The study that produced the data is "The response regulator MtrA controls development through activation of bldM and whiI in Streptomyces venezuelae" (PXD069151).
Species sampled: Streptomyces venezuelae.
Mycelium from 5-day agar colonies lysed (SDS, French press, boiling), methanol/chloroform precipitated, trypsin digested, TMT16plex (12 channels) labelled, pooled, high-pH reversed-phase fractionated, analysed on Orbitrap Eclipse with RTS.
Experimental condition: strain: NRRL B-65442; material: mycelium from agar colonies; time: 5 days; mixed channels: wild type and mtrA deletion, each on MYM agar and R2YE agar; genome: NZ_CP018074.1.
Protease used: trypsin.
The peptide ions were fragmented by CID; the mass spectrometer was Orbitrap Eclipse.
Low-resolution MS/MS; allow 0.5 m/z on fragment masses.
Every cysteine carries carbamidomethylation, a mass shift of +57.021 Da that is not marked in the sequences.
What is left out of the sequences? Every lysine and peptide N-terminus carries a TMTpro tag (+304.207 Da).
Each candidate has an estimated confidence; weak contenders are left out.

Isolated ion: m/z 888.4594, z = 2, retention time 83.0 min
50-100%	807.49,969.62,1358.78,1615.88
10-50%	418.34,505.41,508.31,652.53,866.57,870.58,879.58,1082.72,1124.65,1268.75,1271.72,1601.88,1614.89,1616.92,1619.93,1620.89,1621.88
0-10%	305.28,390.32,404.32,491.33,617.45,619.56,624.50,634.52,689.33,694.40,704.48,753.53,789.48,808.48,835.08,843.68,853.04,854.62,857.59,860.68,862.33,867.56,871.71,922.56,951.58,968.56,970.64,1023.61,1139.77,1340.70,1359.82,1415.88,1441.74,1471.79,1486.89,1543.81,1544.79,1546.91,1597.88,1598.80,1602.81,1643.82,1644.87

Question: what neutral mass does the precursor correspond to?
The neutral mass is 1774.904 Da, from (m/z − 1.00728) × 2.

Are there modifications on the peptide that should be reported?
The answer is no.

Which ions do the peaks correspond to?
508.31	y4
694.40	y6 +GE
807.49	y7 +L
404.32	y7++
922.56	y8 +D
1023.61	y9 +T
1124.65	y10 +T
1271.72	y11 +F
1358.78	y12 +S
418.34	b1 +L
505.41	b2 +S
652.53	b3 +F
753.53	b4 +T
854.62	b5 +T
969.62	b6 +D
1082.72	b7 +L
1139.77	b8 +G
1268.75	b9 +E
1415.88	b10 +F
1486.89	b11 +A
1601.88	b12 +D
491.33	y4-NH3
789.48	y7-H2O
1340.70	y12-H2O
634.52	b3-H2O
951.58	b6-H2O
390.32	a1
624.50	a3
879.58	parent-H2O++
808.48	y7 13C
970.64	b6 13C
1359.82	y12 13C
1602.81	b12 13C

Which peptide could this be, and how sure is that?
#1 LSFTTDLGEFADR (prob. 0.99)

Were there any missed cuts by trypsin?
None were missed.

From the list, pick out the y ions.
y4, y6, y7, y8, y9, y10, y11 and y12.

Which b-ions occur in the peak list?
b1, b2, b3, b4, b5, b6, b7, b8, b9, b10, b11 and b12.